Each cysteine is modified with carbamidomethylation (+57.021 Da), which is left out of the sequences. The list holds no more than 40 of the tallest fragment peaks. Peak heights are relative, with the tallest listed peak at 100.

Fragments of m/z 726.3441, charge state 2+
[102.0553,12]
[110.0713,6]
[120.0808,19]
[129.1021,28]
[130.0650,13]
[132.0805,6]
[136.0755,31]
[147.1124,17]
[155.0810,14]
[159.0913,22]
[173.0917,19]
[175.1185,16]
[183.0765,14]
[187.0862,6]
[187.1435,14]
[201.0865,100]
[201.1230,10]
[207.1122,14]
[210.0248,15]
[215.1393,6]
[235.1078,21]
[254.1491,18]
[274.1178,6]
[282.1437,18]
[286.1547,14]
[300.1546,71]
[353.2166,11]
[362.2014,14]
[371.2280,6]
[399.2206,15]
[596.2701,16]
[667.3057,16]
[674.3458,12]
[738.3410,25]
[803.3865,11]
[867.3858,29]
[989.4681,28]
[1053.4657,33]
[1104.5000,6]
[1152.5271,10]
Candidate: EAVVWEAASM(ox)SQK (confidence 99%)
Mods: oxidation on M10
Chemical formula: C62H98N16O22S
Calculated mass: 1450.6762 Da
Intensity explained: 70%
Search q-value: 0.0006
Taxon: Homo sapiens
Measured neutral mass: 1450.674 Da
Matched peaks: 102.0553 is a1; 129.1021 is y1-H2O; 147.1124 is y1; 159.0913 is W immonium; 173.0917 is a2; 183.0765 is b2-H2O; 201.0865 is b2; 282.1437 is b3-H2O; 286.1547 is VW internal; 300.1546 is b3; 362.2014 is y3; 371.2280 is a4; 399.2206 is b4; 596.2701 is y5; 667.3057 is y6; 674.3458 is y7-CH4SO; 738.3410 is y7; 803.3865 is y8-CH4SO; 867.3858 is y8; 989.4681 is y9-CH4SO; 1053.4657 is y9; 1152.5271 is y10

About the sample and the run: The origin of the sample is Homo sapiens. Sample details: strain: HEK293T; material: cell lysate; genotype: transient expression of GFP-TLNRD1; treatment: GFP-TLNRD1 bait; medium: DMEM with 10% fetal bovine serum; extract: GFP-Trap pulldown. Digestion enzyme: trypsin. Measured on Orbitrap Fusion Lumos (HCD).